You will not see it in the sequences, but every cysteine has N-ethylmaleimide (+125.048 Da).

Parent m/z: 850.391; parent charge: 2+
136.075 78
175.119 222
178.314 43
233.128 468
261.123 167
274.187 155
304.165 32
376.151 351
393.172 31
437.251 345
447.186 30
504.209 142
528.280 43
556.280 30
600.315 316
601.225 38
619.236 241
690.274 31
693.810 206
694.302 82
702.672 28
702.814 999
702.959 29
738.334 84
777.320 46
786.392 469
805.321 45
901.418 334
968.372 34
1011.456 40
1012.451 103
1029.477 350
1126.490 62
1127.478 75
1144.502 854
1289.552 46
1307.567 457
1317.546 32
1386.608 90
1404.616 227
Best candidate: (-18.01)-ELAPYDQDWYYVR, 0.75; other, 0.25
Ions assigned:
- 175.12: y1
- 274.19: y2
- 437.25: y3
- 600.32: y4
- 786.39: y5
- 901.42: y6
- 1029.48: y7
- 1144.50: y8
- 1307.57: y9
- 1404.62: y10
- 702.81: y10++
- 738.33: y11++
- 556.28: b5
- 1012.45: y7-NH3
- 1126.49: y8-H2O
- 1127.48: y8-NH3
- 1289.55: y9-H2O
- 1386.61: y10-H2O
- 693.81: y10-H2O++
- 694.30: y10-NH3++
- 528.28: a5
- 233.13: PY-CO internal
- 261.12: PY internal
- 376.15: PYD internal
- 447.19: APYD internal
- 504.21: PYDQ internal
- 619.24: PYDQD internal
- 136.08: Y immonium

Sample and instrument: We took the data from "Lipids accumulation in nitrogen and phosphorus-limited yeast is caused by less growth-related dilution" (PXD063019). The study's record names Yarrowia lipolytica and Rhodotorula toruloides. Conditions of this sample: strain: IFO0880; material: cells; method: label-free data-dependent acquisition, Orbitrap Fusion Lumos. The enzyme used for digestion was trypsin. Frag. method: HCD.